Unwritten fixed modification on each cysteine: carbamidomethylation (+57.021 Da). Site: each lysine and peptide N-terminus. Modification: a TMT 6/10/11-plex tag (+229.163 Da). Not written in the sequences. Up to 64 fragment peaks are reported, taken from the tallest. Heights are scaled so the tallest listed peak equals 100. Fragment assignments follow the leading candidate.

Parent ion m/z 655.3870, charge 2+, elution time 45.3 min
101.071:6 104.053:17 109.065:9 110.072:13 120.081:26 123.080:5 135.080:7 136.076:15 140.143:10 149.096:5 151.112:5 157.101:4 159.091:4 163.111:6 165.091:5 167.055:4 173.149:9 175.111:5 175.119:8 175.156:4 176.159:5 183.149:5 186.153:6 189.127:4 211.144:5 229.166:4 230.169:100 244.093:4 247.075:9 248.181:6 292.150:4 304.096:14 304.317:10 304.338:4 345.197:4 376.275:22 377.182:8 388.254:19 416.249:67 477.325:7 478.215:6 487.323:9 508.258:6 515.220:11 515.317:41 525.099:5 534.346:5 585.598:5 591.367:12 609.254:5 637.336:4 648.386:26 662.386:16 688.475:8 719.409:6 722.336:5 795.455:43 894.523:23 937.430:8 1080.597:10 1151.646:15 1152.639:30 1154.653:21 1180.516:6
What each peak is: 376.275 [y1+], 477.325 [y2+], 534.346 [y3+], 591.367 [y4+], 648.386 [y5+], 795.455 [y6+], 894.523 [y7+], 416.249 [b1+], 515.317 [b2+], 662.386 [b3+], 719.409 [b4+], 388.254 [a1+], 487.323 [a2+], 120.081 [F immonium], 159.091 [W immonium], 230.169 [cleaved tag]
Interpretation: WVFGGGTK
Confidence in the match: 99%
PTMs: only the fixed ones; Elemental formula: C57[13C]8H98N12[15N]2O14; Calculated mass: 1308.7596 Da; Mass error: -0.1 ppm; Matched intensity: 53%; Backbone bonds with an ion: 7 of 7; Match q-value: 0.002

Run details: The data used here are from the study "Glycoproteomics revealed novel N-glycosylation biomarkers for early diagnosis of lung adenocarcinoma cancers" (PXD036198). Sample species: Homo sapiens. Digest: trypsin. Tandem mass spectra were obtained on Q Exactive HF by means of HCD fragmentation.